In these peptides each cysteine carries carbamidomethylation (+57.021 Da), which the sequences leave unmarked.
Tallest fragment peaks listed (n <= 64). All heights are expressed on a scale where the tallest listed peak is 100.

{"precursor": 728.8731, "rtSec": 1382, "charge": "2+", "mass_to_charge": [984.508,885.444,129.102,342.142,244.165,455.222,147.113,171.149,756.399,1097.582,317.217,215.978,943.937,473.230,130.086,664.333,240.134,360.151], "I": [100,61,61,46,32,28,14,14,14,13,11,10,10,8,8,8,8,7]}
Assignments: 147.113 = y1 | 317.217 = y3 | 756.399 = y7 | 885.444 = y8 | 984.508 = y9 | 1097.582 = y10 | 360.151 = b5 | 473.230 = b6 | 129.102 = y1-H2O | 130.086 = y1-NH3 | 342.142 = b5-H2O | 455.222 = b6-H2O
Interpretation: SGGGTIVENTSHGIK
Confidence: good, 90%
PTMs: none; Chemical formula: C60H101N19O23; Theoretical neutral mass: 1455.7318 Da; Mass error: -0.1 ppm; Matched intensity: 82%; Cleavages seen: 6 of 14; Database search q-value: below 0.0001; Precursor neutral mass: 1455.732 Da; Order not fixed by the main ion series: S1-T5, N9-H12, G13-I14

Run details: Sample organism: Nasonia vitripennis. Protease: trypsin. The instrument was Q Exactive HF.